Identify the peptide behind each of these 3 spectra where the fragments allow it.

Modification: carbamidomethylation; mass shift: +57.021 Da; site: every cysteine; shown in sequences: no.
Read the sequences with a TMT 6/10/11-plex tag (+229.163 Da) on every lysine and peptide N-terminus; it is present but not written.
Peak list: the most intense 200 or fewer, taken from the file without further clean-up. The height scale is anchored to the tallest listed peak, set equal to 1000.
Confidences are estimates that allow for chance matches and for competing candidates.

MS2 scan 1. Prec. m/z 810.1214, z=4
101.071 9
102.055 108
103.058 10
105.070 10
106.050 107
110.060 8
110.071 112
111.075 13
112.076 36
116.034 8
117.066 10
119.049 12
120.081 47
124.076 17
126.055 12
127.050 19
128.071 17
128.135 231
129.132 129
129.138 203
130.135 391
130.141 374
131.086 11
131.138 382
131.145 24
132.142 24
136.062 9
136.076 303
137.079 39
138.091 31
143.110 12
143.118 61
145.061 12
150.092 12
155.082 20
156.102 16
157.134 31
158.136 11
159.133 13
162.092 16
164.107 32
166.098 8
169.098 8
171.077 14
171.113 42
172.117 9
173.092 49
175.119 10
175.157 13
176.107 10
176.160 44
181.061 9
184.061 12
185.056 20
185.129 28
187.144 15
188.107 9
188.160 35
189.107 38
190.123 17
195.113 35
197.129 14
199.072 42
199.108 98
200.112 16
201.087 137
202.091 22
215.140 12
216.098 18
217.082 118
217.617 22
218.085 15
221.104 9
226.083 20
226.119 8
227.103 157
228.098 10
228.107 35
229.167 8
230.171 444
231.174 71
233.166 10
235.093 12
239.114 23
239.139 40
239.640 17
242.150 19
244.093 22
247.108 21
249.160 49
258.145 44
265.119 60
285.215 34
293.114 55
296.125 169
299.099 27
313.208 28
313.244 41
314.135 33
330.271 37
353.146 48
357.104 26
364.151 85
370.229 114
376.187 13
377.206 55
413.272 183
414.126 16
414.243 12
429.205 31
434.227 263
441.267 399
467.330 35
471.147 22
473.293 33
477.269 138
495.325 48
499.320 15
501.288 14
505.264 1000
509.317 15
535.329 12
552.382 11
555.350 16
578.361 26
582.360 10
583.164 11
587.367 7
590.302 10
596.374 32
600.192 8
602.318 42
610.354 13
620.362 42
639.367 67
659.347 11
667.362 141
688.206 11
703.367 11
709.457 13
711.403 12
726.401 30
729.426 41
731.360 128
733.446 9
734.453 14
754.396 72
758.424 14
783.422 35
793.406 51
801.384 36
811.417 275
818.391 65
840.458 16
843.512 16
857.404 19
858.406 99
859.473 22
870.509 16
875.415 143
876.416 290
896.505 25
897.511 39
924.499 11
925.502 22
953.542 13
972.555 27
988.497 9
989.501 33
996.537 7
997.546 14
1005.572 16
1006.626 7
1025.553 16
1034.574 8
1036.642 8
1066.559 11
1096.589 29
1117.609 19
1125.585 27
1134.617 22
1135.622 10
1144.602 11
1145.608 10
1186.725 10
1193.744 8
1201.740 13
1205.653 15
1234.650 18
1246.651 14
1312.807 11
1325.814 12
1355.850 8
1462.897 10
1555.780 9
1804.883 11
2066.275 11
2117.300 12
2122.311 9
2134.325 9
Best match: M(ox)GAPESGLAEYLFDKHTLGDS(ph)DNES (0.45) / M(ox)GAPESGLAEYLFDKHT(ph)LGDSDNES (0.25) / M(ox)GAPESGLAEY(ph)LFDKHTLGDSDNES (0.10) / M(ox)GAPESGLAEYLFDKHTLGDSDNES(ph) (0.05)
Species: Homo sapiens
Ions assigned (first sequence): 102.055 immonium E; 103.058 immonium E M+1; 106.050 y1; 110.071 immonium H; 111.075 immonium H M+1; 120.081 immonium F; 128.135 reporter ion; 129.132 reporter ion; 129.138 reporter ion; 130.135 reporter ion; 130.141 reporter ion; 131.138 reporter ion; 131.145 reporter ion; 132.142 reporter ion M+1; 136.076 immonium Y; 137.079 immonium Y M+1; 217.082 y2-H2O; 218.085 y2-H2O M+1; 226.119 internal-GAP; 230.171 intact tag; 231.174 intact tag M+1; 235.093 y2; 242.150 internal-GLA; 258.145 internal-SGL; 296.125 internal-PES-H2O; 314.135 internal-PES; 364.151 internal-AEY; 370.229 b2-CH4SO; 376.187 internal-LFD; 377.206 b1; 434.227 b2; 441.267 b3-CH4SO; 477.269 a3; 505.264 b3; 578.361 internal-KHT-H2O; 596.374 internal-KHT; 602.318 b4; 610.354 internal-DKH; 620.362 internal-FDK; 667.362 b5-CH4SO; 703.367 a5; 709.457 internal-KHTL; 711.403 internal-DKHT; 731.360 b5; 733.446 internal-LFDK; 754.396 b6-CH4SO; 811.417 b7-CH4SO; 818.391 b6; 857.404 b7-H2O; 875.415 b7; 924.499 b8-CH4SO; 988.497 b8; 1246.651 b19²⁺

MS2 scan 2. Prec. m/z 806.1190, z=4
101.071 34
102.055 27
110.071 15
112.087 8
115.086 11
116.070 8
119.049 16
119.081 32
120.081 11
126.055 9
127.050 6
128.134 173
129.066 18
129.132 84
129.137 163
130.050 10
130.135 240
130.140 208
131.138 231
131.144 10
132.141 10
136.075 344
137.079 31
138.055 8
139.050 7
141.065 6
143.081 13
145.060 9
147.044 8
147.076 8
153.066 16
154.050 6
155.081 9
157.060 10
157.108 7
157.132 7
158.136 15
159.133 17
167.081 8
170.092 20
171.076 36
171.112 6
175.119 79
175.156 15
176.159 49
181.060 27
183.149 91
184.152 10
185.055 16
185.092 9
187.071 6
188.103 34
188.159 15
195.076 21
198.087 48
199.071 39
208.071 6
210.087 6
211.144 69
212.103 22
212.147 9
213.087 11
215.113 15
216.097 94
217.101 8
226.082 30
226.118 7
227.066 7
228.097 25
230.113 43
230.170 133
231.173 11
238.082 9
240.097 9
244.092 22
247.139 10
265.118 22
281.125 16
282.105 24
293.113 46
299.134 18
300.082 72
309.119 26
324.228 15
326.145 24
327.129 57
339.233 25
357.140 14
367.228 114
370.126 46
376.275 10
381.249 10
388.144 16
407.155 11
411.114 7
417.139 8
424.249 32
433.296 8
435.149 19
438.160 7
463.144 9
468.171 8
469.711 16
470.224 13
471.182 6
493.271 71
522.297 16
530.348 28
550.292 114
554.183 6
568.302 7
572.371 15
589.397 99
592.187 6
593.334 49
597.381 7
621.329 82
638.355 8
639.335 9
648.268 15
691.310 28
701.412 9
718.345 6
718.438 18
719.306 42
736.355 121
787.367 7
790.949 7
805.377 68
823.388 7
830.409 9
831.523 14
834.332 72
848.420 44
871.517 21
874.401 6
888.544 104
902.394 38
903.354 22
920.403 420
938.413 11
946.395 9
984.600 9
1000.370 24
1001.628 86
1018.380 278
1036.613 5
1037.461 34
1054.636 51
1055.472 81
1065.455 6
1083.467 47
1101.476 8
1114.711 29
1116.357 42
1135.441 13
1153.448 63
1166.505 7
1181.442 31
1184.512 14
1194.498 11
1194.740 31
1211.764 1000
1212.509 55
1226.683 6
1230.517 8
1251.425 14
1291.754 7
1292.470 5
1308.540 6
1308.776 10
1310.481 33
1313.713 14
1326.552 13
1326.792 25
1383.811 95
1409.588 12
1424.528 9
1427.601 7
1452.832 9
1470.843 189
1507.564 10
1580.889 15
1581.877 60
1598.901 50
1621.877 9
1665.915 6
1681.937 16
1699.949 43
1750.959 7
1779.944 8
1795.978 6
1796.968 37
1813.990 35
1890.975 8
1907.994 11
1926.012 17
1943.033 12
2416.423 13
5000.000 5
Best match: HGS(ph)GADS(ph)DYENTQSGDPLLGLEGKR (0.98)
Error: -0.4 ppm
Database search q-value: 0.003
Species: Homo sapiens
Ions assigned: 101.071 immonium Q; 102.055 immonium E; 110.071 immonium H; 112.087 immonium R-NH3; 127.050 internal-SG-H2O; 128.134 reporter ion; 129.066 internal-GA; 129.132 reporter ion; 129.137 reporter ion; 130.135 reporter ion; 130.140 reporter ion; 131.138 reporter ion; 131.144 reporter ion; 132.141 reporter ion M+1; 136.075 immonium Y; 137.079 immonium Y M+1; 145.060 internal-SG; 157.108 y1-H2O; 171.112 internal-LG; 175.119 y1; 183.149 internal-PL-CO; 184.152 internal-PL-CO M+1; 185.092 internal-DP-CO; 187.071 internal-AD; 188.103 internal-NT-CO; 198.087 internal-NT-H2O; 211.144 internal-PL; 212.103 internal-TQ-H2O; 212.147 internal-PL M+1; 213.087 internal-DP; 216.097 internal-NT; 217.101 internal-NT M+1; 226.082 internal-EN-H2O; 230.113 internal-TQ; 230.170 intact tag; 231.173 intact tag M+1; 244.092 internal-EN; 247.139 b3-H3PO4²⁺; 265.118 internal-YE-CO; 293.113 internal-YE; 324.228 internal-PLL; 339.233 a1; 357.140 internal-SGDP; 367.228 b1; 381.249 internal-PLLG; 388.144 internal-QSGD; 407.155 internal-YEN; 424.249 b2; 493.271 b3-H3PO4; 550.292 b4-H3PO4; 572.371 y3-NH3; 589.397 y3; 597.381 y9-H2O²⁺; 621.329 b5-H3PO4; 648.268 b4; 691.310 a5; 701.412 y4-NH3; 718.438 y4; 719.306 b5; 736.355 b6-H3PO4; 790.949 y13-H2O²⁺; 831.523 y5; 834.332 b6; 871.517 y6-NH3; 888.544 y6; 903.354 b7-H3PO4; 984.600 y7-NH3; 1001.628 y7; 1018.380 b8-H3PO4; 1114.711 y8; 1116.357 b8; 1181.442 b9-H3PO4; 1194.740 y9-NH3; 1211.764 y9; 1308.776 y10-H2O; 1310.481 b10-H3PO4; 1326.792 y10; 1383.811 y11; 1424.528 b11-H3PO4; 1452.832 y12-H2O; 1470.843 y12; 1580.889 y13-H2O; 1581.877 y13-NH3; 1598.901 y13; 1681.937 y14-H2O; 1699.949 y14; 1795.978 y15-H2O; 1796.968 y15-NH3; 1813.990 y15; 1926.012 y16-NH3; 1943.033 y16

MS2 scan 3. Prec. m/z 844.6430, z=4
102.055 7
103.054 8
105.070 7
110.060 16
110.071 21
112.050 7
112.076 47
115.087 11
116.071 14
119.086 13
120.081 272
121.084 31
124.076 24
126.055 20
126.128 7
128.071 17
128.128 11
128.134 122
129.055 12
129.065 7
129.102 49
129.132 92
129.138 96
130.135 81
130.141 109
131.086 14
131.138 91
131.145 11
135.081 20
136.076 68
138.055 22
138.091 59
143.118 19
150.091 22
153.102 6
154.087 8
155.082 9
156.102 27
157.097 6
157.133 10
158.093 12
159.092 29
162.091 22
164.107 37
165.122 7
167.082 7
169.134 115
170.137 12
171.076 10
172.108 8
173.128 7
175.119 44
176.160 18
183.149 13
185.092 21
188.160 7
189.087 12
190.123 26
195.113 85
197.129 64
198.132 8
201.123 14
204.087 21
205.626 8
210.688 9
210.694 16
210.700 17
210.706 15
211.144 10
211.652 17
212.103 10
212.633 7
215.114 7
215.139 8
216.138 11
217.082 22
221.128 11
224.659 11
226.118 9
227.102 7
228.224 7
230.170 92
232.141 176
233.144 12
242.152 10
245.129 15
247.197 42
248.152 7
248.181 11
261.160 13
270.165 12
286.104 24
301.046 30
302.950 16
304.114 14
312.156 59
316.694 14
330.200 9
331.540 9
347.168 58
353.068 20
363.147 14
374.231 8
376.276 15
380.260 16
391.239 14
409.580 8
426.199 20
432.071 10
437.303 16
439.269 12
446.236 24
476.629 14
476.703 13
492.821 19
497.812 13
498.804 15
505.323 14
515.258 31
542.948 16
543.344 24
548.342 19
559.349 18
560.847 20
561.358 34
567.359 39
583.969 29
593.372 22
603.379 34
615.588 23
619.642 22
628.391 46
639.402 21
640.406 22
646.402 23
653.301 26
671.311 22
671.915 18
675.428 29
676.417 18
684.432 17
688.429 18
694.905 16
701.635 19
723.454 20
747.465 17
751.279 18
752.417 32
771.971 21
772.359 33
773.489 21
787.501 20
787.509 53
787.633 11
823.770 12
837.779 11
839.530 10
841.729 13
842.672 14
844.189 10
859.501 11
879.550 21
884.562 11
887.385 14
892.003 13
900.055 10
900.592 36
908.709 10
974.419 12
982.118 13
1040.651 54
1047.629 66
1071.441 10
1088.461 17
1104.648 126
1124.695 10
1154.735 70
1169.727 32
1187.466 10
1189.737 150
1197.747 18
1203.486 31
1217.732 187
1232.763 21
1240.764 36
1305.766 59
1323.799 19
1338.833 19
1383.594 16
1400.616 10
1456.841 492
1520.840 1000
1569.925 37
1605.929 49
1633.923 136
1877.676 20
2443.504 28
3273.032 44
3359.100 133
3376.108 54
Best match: KAELM(ox)GISTDIFPVDNSDTS(ph)SS(ph)VDGR (0.20) / KAELM(ox)GISTDIFPVDNSDT(ph)SSS(ph)VDGR (0.15) / KAELM(ox)GISTDIFPVDNSDTSS(ph)S(ph)VDGR (0.15) / KAELM(ox)GISTDIFPVDNS(ph)DTSSS(ph)VDGR (0.10) / something else (0.40)
Ions assigned (first sequence): 102.055 immonium E; 120.081 immonium F; 121.084 immonium F M+1; 126.128 reporter ion; 128.128 reporter ion; 128.134 reporter ion; 129.132 reporter ion; 129.138 reporter ion; 130.135 reporter ion; 130.141 reporter ion; 131.138 reporter ion; 131.145 reporter ion; 158.093 y1-NH3; 169.134 internal-PV-CO; 170.137 internal-PV-CO M+1; 171.076 internal-ST-H2O; 173.128 internal-IS-CO; 175.119 y1; 189.087 internal-ST; 197.129 internal-PV; 198.132 internal-PV M+1; 201.123 internal-IS; 215.114 y2-NH3; 217.082 internal-TD; 230.170 intact tag; 232.141 y2; 233.144 y2 M+1; 245.129 internal-FP; 261.160 internal-IF; 286.104 internal-STD-H2O; 304.114 internal-STD; 312.156 internal-PVD; 347.168 y3; 426.199 internal-PVDN; 446.236 y4; 515.258 y5-H3PO4; 752.417 b10-NH3²⁺; 787.509 b3; 900.592 b4; 1040.651 b6-CH4SO; 1047.629 b5; 1104.648 b6; 1189.737 a7; 1217.732 b7; 1240.764 b8-CH4SO; 1456.841 b10-CH4SO; 1520.840 b10; 1569.925 b11-CH4SO; 1605.929 a11; 1633.923 b11

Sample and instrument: This sample is of Homo sapiens origin. Sorted SFTPCtdTomato+ iAEC2s on day 113; guanidinium lysis, trypsin digestion, TMT-11plex labelling, high-pH reverse-phase fractionation into 12 fractions, Fe-NTA phosphopeptide enrichment; nanoLC-MS/MS on Q Exactive HF-X with HCD. The protein sample was treated with trypsin for digestion. The instrument was Q Exactive HF-X. Where isotope peaks gave a fragment's charge, it was converted to its singly charged m/z.